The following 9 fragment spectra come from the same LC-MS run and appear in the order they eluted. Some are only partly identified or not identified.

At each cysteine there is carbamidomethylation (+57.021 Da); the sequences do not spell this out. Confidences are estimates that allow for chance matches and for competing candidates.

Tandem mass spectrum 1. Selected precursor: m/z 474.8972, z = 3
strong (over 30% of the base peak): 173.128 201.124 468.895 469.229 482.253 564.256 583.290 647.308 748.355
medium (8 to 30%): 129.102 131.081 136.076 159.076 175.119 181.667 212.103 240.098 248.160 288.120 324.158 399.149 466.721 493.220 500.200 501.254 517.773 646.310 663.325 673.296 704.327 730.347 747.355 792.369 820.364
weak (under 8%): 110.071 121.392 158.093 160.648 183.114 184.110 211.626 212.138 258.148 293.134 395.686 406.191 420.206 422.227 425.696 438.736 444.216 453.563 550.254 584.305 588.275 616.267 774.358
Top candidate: QLSDPYMLSPDR as its M+1 isotope
Confidence in the match: speculative, 25%
Interpreted peaks: 175.119 [y1], 647.308 [y11^2], 444.216 [b4], 704.327 [b6], 158.093 [y1-NH3], 468.895 [prec-NH3^3], 136.076 [Imm-Y], 469.229 [prec-NH3^3 isotope]

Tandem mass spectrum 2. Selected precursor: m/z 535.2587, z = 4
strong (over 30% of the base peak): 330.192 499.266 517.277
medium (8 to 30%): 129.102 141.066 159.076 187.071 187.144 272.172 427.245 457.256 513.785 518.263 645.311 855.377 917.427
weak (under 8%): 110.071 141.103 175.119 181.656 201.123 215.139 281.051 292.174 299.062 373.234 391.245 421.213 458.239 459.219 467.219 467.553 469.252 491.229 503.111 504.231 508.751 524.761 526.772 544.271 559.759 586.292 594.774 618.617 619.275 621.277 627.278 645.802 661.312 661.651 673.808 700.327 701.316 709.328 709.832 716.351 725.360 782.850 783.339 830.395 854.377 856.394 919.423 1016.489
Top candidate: IKEWYEK(carb)HGNSHQGEPR
Confidence in the match: tentative, 40%
Interpreted peaks: 175.119 [y1], 272.172 [y2], 458.239 [y4], 586.292 [y5], 491.229 [y9^2], 559.759 [y10^2], 645.311 [y11^2], 709.832 [y12^2], 701.316 [y12-NH3^2], 782.850 [y13-NH3^2], 110.071 [Imm-H]

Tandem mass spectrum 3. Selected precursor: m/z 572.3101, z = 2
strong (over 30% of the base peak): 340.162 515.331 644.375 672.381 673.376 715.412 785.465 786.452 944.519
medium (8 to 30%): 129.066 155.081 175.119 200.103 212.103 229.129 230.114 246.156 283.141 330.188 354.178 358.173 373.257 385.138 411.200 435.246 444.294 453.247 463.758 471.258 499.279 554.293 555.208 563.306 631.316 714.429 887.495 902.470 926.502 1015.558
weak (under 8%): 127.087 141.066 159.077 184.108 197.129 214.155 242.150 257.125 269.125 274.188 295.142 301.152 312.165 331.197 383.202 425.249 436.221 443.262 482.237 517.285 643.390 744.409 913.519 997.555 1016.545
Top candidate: GAAGTAAQ(deam)AAVVR
Confidence in the match: firm, 99%
Interpreted peaks: 175.119 [y1], 274.188 [y2], 373.257 [y3], 444.294 [y4], 515.331 [y5], 644.375 [y6], 715.412 [y7], 786.452 [y8], 887.495 [y9], 944.519 [y10], 1015.558 [y11], 129.066 [b2], 200.103 [b3], 257.125 [b4], 358.173 [b5], 435.246 [y9-H2O^2], 926.502 [y10-H2O], 463.758 [y10-H2O^2], 997.555 [y11-H2O], 499.279 [y11-H2O^2], 340.162 [b5-H2O], 411.200 [b6-H2O], 482.237 [b7-H2O], 229.129 [a4], 563.306 [prec-H2O^2], 141.066 [internal GT-H2O], 159.077 [internal GT], 212.103 [internal AGT-H2O], 230.114 [internal AGT], 242.150 [internal AAV], 301.152 [internal AAGT]

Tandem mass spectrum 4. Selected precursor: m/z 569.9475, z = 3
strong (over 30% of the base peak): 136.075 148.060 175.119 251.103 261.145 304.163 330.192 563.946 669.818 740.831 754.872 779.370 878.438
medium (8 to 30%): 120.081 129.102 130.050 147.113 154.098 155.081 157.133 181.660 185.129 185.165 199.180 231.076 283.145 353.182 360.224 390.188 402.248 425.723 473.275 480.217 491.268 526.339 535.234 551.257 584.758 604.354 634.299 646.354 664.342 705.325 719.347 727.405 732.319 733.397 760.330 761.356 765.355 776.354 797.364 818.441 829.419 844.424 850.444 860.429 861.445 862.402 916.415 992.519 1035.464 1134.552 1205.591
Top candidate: QAAVAVAALDAGATGDER with a sodium ion in place of a proton (+21.982 Da); the site is not settled
Confidence in the match: good, 90%
Interpreted peaks: 175.119 [y1], 304.163 [y2], 705.325 [y7], 776.354 [y8], 584.758 [y12^2], 634.299 [y13^2], 669.818 [y14^2], 719.347 [y15^2], 754.872 [y16^2], 353.182 [b4-NH3], 563.946 [prec-H2O^3]

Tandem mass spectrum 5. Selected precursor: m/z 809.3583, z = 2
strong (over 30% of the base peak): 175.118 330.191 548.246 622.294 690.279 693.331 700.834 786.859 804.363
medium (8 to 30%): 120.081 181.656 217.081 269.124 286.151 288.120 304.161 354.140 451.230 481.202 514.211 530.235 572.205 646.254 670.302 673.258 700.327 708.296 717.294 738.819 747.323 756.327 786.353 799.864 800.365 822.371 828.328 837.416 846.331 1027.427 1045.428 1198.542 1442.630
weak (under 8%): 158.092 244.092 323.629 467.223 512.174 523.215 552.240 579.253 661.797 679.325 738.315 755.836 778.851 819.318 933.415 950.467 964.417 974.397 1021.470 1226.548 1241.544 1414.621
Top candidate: TDAATLAQEAGNFER and an aluminium ion in place of three protons (+23.958 Da), position not fixed by the fragments
Confidence in the match: good, 90%
Interpreted peaks: 175.118 [y1], 304.161 [y2], 451.230 [y3], 622.294 [y5], 693.331 [y6], 846.331 [y7], 974.397 [y8], 1045.428 [y9], 523.215 [y9^2], 217.081 [b2], 288.120 [b3], 158.092 [y1-NH3], 286.151 [y2-H2O], 548.246 [y4-NH3], 828.328 [y7-H2O], 514.211 [y9-H2O^2], 1241.544 [y11-H2O], 120.081 [Imm-F]

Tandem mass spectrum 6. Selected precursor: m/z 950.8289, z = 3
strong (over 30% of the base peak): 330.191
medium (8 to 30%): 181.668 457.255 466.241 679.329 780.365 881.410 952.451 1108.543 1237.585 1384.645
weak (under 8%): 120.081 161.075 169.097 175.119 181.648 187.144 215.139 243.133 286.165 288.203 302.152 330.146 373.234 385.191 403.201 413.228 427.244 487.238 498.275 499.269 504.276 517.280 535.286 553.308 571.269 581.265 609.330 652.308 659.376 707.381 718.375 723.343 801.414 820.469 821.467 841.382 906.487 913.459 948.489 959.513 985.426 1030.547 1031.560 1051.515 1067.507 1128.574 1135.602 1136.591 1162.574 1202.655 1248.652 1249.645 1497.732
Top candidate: HVQTLGALLEGEPAACGLAGLAVDTDLR as its M+3 isotope
Confidence in the match: good, 90%
Interpreted peaks: 175.119 [y1], 288.203 [y2], 504.276 [y4], 718.375 [y6], 959.513 [y9], 1030.547 [y10], 466.241 [b4], 707.381 [b7], 820.469 [b8], 1248.652 [b12], 821.467 [b8 isotope], 1249.645 [b12 isotope]

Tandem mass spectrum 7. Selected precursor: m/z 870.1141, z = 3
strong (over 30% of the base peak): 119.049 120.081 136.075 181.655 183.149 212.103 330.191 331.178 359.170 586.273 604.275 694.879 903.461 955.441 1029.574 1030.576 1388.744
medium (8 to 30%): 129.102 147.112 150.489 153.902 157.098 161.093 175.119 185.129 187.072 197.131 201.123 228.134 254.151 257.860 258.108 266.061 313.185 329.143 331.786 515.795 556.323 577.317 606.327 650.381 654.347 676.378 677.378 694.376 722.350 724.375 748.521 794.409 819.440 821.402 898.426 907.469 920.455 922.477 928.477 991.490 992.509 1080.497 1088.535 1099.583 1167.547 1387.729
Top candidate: M(ox)GIIDFGAVAPMPGGFPIELGMTIR as its M+2 isotope
Confidence in the match: good, 90%
Interpreted peaks: 175.119 [y1], 577.317 [y5], 819.440 [y7], 1029.574 [y9], 1387.729 [y13], 694.376 [y13^2], 920.455 [b9], 991.490 [b10], 1088.535 [b11], 254.151 [b3-CH4SO], 212.103 [internal PGG], 228.134 [internal GAV], 359.170 [internal PGGF], 120.081 [Imm-F], 694.879 [y13^2 isotope], 1030.576 [y9 isotope], 1388.744 [y13 isotope]

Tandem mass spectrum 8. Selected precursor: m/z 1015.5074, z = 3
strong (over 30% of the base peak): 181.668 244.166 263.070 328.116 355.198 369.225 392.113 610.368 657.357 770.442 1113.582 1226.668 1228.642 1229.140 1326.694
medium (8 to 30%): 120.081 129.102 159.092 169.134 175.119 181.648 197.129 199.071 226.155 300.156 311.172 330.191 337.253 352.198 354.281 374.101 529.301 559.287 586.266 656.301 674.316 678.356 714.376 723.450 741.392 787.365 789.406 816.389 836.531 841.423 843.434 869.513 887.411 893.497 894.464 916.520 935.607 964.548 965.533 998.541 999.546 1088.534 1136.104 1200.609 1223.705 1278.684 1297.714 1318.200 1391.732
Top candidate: M(ox)DEPVGELLDRFEQAAIDEVLGAGVEPK as its M+1 isotope
Confidence in the match: good, 85%
Interpreted peaks: 244.166 [y2], 529.301 [y5], 657.357 [y7], 770.442 [y8], 869.513 [y9], 1113.582 [y11], 1226.668 [y12], 1297.714 [y13], 1228.642 [y23^2], 1326.694 [y25^2], 263.070 [b2], 392.113 [b3], 129.102 [y1-H2O], 226.155 [y2-H2O], 355.198 [y3-H2O], 1318.200 [y25-NH3^2], 199.071 [b2-CH4SO], 328.116 [b3-CH4SO], 374.101 [b3-H2O], 169.134 [internal PV-CO], 197.129 [internal PV], 300.156 [internal GEL], 120.081 [Imm-F], 1229.140 [y23^2 isotope]

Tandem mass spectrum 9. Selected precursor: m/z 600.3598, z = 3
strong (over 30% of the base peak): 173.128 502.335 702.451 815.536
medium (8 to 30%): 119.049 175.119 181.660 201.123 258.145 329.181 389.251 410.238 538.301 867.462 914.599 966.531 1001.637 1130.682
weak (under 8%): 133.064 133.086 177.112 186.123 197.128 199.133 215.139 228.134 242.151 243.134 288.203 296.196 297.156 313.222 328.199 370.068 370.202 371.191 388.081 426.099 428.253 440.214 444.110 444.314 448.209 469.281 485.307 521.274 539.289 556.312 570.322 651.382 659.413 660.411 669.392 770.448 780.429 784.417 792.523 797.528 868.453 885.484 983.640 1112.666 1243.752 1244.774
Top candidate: SIGAVGALESVLTVLTLR
Confidence in the match: firm, 99%
Interpreted peaks: 175.119 [y1], 288.203 [y2], 389.251 [y3], 502.335 [y4], 702.451 [y6], 815.536 [y7], 914.599 [y8], 1001.637 [y9], 1130.682 [y10], 1243.752 [y11], 201.123 [b2], 258.145 [b3], 329.181 [b4], 428.253 [b5], 556.312 [b7], 669.392 [b8], 186.123 [y3-H2O^2], 485.307 [y4-NH3], 797.528 [y7-H2O], 983.640 [y9-H2O], 1112.666 [y10-H2O], 410.238 [b5-H2O], 538.301 [b7-H2O], 651.382 [b8-H2O], 780.429 [b9-H2O], 867.462 [b10-H2O], 966.531 [b11-H2O], 173.128 [a2], 197.128 [internal LT-H2O], 215.139 [internal LT], 228.134 [internal GAV], 242.151 [internal IGA], 243.134 [internal LE], 371.191 [internal GALE]

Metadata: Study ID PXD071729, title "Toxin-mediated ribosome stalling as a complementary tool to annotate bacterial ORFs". Sampled organism(s): Mycobacterium tuberculosis H37Rv. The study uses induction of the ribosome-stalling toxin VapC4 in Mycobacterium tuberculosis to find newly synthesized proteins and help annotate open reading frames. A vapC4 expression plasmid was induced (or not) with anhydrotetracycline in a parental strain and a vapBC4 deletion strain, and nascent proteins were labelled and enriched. Enzymatic digestion was performed using trypsin. The measurements were made on Orbitrap Eclipse.